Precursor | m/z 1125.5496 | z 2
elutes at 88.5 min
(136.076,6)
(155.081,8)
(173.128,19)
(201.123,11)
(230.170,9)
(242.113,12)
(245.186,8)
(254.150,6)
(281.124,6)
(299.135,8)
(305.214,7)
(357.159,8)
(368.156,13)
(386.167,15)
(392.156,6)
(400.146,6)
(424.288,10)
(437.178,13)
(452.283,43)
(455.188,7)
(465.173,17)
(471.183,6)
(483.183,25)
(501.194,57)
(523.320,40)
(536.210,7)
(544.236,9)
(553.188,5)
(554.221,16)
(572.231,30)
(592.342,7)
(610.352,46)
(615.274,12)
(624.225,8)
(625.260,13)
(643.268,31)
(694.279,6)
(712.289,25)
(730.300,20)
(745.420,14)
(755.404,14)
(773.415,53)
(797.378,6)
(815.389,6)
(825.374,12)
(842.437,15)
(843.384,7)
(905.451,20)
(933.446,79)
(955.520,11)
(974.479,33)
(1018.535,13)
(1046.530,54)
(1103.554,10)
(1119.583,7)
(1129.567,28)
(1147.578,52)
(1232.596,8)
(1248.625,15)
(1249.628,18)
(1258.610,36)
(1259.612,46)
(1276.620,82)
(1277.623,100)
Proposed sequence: (+304.21)-FASYC(+57.02)LTEPGSGSDAASLL 99%
Elemental formula: C92[13C]7H153N21[15N]2O34S
Precursor error: -0.0 ppm
Backbone bonds with an ion: 9 of 18
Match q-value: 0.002
Taxon: Mus musculus
Measured neutral mass: 2249.085 Da
Peak assignments:
m/z 245.186: y2
m/z 974.479: y11
m/z 452.283: b1
m/z 523.320: b2
m/z 610.352: b3
m/z 773.415: b4
m/z 933.446: b5
m/z 1046.530: b6
m/z 1147.578: b7
m/z 1276.620: b8
m/z 592.342: b3-H2O
m/z 755.404: b4-H2O
m/z 1129.567: b7-H2O
m/z 1258.610: b8-H2O
m/z 424.288: a1
m/z 745.420: a4
m/z 905.451: a5
m/z 1018.535: a6
m/z 1119.583: a7
m/z 1248.625: a8
m/z 155.081: PG internal
m/z 173.128: SL-CO internal
m/z 201.123: SL internal
m/z 242.113: PGS internal
m/z 299.135: PGSG internal
m/z 386.167: PGSGS internal
m/z 501.194: PGSGSD internal
m/z 136.076: immonium Y
m/z 305.214: tag ion
m/z 1249.628: a8 iso1
m/z 1259.612: b8-H2O iso1
m/z 1277.623: b8 iso1

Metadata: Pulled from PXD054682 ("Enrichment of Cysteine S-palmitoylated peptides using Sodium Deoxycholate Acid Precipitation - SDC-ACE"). The study covers Acyrthosiphon pisum and Mus musculus. Experimental condition: material: tissue membrane protein fraction (pooled TMT mix of six tissues); tmt channels: kidney, heart, brain, liver, brown adipose tissue, white adipose tissue (2 replicates each), tissue mixture; extract: SDC-ACE enriched de-palmitoylated peptides; method: TMTpro labelling, high pH RP fractionation, Orbitrap Exploris 480, HCD; fraction: high pH fraction 04. enzyme=trypsin. Fragmentation was done with HCD.